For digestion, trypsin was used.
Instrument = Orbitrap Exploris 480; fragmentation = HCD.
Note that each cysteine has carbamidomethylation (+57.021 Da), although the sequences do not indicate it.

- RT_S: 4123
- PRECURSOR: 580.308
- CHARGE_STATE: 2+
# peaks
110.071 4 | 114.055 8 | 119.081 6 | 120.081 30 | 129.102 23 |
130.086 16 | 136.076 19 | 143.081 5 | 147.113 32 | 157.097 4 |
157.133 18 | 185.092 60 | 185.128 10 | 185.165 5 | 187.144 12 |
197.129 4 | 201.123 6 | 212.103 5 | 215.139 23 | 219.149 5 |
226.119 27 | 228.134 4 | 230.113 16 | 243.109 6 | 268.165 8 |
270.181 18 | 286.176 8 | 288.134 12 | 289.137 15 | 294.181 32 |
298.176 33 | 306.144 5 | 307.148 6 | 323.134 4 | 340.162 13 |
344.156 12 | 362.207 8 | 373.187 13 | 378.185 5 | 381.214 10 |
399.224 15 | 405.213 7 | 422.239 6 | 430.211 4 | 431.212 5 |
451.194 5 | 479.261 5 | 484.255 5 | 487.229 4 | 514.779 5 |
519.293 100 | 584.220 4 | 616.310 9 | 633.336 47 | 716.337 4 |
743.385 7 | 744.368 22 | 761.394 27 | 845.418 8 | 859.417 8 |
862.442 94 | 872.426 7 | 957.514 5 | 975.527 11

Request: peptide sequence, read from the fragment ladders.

For the precursor at m/z 580.308 in charge state 2+, the neutral mass is 1158.601 Da.

y-ion ladder, read starting at the C-terminus, from H2O plus a proton (19.018):
y1 147.113: +128.095 = K
y2 294.181: +147.068 = F
y3 422.239: +128.058 = Q
y4 519.293: +97.054 = P
y5 633.336: +114.043 = N
y6 761.394: +128.058 = Q
y7 862.442: +101.048 = T
y8 975.527: +113.085 = L/I
Spacing between the final y ion and MH+: 184.08 = maybe P + S; order not shown

b series | from N-terminus | start H+ (1.007):
b1 114.055: +113.048 = A with the terminal +42.01
b2 185.092: +71.037 = A
b3 298.176: +113.084 = L/I
b4 399.224: +101.048 = T

The peptide in the match is [Acetyl]-AALTQNPQFK, at 1158.603 Da by calculation. The mass differences alone cannot distinguish L from I.

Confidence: 0.99
Fragment ions: 114.055 [b1], 120.081 [F immonium], 129.102 [y1-H2O], 130.086 [y1-NH3], 147.113 [y1], 157.097 [a2], 157.133 [int. AL-CO], 185.092 [b2], 185.128 [int. AL], 187.144 [int. LT-CO], 197.129 [int. LT-H2O], 212.103 [int. NP], 215.139 [int. LT], 226.119 [int. PQ], 230.113 [int. TQ], 243.109 [int. QN], 268.165 [int. ALT-H2O], 270.181 [a3], 286.176 [int. ALT], 294.181 [y2], 298.176 [b3], 340.162 [int. QNP], 344.156 [int. TQN], 373.187 [int. PQF], 381.214 [b4-H2O], 399.224 [b4], 405.213 [y3-NH3], 422.239 [y3], 479.261 [y8-H2O²⁺], 487.229 [int. NPQF], 514.779 [y9-H2O²⁺], 519.293 [y4], 616.310 [y5-NH3], 633.336 [y5], 744.368 [y6-NH3], 761.394 [y6], 845.418 [y7-NH3], 862.442 [y7], 957.514 [y8-H2O], 975.527 [y8]